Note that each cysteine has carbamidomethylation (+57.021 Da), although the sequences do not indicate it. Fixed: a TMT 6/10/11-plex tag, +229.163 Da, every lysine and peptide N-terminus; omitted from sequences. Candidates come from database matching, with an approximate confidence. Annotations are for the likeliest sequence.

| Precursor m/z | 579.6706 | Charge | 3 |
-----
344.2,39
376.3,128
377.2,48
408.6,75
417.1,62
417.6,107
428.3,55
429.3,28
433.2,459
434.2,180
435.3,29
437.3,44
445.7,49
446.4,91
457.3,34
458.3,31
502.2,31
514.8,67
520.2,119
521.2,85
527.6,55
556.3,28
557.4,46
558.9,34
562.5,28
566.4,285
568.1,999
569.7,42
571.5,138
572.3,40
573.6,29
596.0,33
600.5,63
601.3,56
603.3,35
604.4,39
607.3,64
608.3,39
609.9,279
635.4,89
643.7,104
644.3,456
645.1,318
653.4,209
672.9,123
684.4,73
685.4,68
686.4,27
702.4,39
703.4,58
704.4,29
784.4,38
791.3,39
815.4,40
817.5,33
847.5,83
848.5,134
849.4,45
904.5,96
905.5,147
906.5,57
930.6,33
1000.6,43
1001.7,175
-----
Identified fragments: y1 +K 376.3, y2 +G 433.2, y3 +S 520.2, y4 +S 607.3, y6++ +PE 417.6, b3 +IVE 571.5, b4 +I 684.4, b5 +Y 847.5, b6 +G 904.5, b10-H2O++ 644.3, y2 isotope 434.2
Peptide: IVEIYGPESSGK
P(correct): 99%
Other contenders: nothing close
Mods: only the fixed ones; Formula: C73[13C]8H131N15[15N]2O24; Monoisotopic mass: 1735.9762 Da; Precursor mass error: +7.9 ppm; Bonds covered: 8 of 11; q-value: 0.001; Observed mass: 1735.990 Da

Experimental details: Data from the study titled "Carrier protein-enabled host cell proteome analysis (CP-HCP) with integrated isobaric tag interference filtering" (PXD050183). Organism of origin: Escherichia coli. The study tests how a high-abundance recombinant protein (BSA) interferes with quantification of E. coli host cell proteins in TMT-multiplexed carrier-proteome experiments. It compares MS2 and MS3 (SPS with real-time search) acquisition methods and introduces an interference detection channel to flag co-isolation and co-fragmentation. Sample conditions: strain: DH5-alpha; material: cell lysate digest; medium: LB broth. Digestion was done with trypsin. Spectra were acquired by CID fragmentation; the instrument was Orbitrap Fusion. Low-resolution MS/MS; allow 0.5 m/z on fragment masses.